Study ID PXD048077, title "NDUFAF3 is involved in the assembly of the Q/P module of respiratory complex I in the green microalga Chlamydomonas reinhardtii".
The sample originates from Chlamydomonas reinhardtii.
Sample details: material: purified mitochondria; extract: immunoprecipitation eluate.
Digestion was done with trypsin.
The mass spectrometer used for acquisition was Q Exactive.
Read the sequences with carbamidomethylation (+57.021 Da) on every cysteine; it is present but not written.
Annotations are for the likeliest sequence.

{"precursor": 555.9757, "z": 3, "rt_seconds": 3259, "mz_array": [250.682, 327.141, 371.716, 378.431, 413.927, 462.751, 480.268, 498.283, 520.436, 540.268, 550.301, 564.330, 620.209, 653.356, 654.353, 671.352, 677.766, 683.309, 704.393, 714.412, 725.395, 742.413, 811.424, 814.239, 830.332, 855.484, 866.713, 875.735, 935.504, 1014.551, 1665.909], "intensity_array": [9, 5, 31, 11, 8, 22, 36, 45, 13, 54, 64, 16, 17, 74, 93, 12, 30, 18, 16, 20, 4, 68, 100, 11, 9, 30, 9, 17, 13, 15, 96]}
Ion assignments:
  811.424 y7
  1665.909 precursor
  654.353 b7-17
  653.356 y5
  742.413 b8
  550.301 precursor-17^3+
  540.268 y4
  498.283 y9^2+
  855.484 b9
  462.751 y8^2+
  725.395 b8-17
Best hit: LKLDGSGALSALYETK
Probability: 90%
Modified residues: none
Precursor error: +4.1 ppm
Share of listed intensity explained: 67%
From protein: Uncharacterized protein (CHLRE_05g241950v5, A8I528)
Residues: 230-245
Protein's organism: Chlamydomonas reinhardtii
Precursor neutral mass: 1664.905 Da
Order not shown by the fragments: L1-G7, S10-A11, Y13-K16